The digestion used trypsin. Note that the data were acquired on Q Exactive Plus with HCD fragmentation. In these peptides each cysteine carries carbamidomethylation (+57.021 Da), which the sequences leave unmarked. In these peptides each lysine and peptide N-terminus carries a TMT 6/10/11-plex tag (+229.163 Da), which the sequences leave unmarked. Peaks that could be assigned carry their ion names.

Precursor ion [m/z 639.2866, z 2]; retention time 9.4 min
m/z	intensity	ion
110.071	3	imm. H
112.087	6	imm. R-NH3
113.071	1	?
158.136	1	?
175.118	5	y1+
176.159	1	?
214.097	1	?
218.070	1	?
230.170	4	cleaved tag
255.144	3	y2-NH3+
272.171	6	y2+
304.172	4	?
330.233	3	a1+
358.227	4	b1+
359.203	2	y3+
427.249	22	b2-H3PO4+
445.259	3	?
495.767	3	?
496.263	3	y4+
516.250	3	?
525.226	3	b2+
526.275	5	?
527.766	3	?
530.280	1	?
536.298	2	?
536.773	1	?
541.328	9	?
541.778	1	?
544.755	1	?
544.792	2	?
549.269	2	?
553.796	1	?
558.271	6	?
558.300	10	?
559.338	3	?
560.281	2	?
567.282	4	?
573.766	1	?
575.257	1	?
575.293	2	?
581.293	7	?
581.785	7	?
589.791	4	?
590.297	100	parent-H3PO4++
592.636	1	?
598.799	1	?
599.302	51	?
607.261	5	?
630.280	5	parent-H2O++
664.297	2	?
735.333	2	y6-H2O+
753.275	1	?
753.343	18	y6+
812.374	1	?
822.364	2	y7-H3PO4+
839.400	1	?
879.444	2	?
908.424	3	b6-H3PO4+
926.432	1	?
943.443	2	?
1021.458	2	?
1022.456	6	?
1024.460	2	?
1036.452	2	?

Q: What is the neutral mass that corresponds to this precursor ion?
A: 1276.559 Da, the result of (m/z minus 1.00728) times 2.

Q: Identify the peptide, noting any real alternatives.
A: QS(ph)PCHSPR
Assignment confidence: secure, 99%
Alternative assignments: none close

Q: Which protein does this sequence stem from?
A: Nuclear factor of activated T-cells, cytoplasmic 3 isoform X1 (nfatc3a, A0A8N7T7M6), residues 257 to 264.

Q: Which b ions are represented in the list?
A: b1 and b2.

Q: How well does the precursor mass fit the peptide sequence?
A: The calculated m/z comes out at 639.2866, for an error of 0.0 ppm.

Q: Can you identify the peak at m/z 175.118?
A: The peak at m/z 175.118 comes from y1+, that is, the last residue (R), charge 1+.